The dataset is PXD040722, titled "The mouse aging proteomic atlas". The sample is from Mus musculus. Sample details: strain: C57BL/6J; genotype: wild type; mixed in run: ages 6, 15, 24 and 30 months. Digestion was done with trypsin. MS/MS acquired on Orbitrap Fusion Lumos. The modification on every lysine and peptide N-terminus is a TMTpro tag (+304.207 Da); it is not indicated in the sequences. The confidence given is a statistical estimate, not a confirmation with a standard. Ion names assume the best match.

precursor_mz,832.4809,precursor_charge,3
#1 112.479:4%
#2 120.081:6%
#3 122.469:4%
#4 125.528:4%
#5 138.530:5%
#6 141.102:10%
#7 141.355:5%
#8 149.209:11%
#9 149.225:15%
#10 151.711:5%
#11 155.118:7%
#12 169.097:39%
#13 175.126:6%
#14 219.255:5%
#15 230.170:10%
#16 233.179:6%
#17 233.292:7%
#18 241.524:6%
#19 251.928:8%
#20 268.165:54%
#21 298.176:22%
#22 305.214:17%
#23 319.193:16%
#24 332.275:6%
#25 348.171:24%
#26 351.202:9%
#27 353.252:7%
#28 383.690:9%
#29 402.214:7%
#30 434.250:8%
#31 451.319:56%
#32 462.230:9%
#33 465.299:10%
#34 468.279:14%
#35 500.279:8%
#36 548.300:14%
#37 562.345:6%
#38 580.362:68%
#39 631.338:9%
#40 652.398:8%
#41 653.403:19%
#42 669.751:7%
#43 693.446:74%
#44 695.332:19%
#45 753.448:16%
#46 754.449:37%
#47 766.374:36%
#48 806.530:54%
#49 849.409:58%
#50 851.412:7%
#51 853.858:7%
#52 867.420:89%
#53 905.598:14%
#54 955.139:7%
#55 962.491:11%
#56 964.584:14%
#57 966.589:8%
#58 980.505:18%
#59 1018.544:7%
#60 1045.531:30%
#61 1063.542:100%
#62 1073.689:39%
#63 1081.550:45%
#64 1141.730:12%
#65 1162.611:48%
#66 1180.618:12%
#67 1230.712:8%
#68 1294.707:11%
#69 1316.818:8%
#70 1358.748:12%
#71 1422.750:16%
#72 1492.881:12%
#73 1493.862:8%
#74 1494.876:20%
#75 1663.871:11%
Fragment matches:
- 451.319: y1 +K
- 580.362: y2 +E
- 693.446: y3 +I
- 806.530: y4 +I
- 905.598: y5 +V
- 1073.689: y7 +PA
- 548.300: b2 +EN
- 695.332: b3 +M(ox)
- 766.374: b4 +A
- 867.420: b5 +T
- 980.505: b6 +L
- 1081.550: b7 +T
- 1180.618: b8 +V
- 1422.750: b10 +LE
- 631.338: b3-64
- 849.409: b5-18
- 962.491: b6-18
- 1063.542: b7-18
- 1162.611: b8-18
- 1358.748: b10-64
- 141.102: PA-28 internal
- 169.097: PA internal
- 268.165: PAV internal
- 305.214: tag ion
Hits:
1. ENM(ox)ATLTVLEPAVIIEK [99%]
Monoisotopic mass: 2494.4214 Da; Precursor error: -0.2 ppm; Intensity explained: 63%; Species: Mus musculus; Precursor neutral mass: 2494.421 Da; Order taken from the database: E1-N2, L9-E10, P11-A12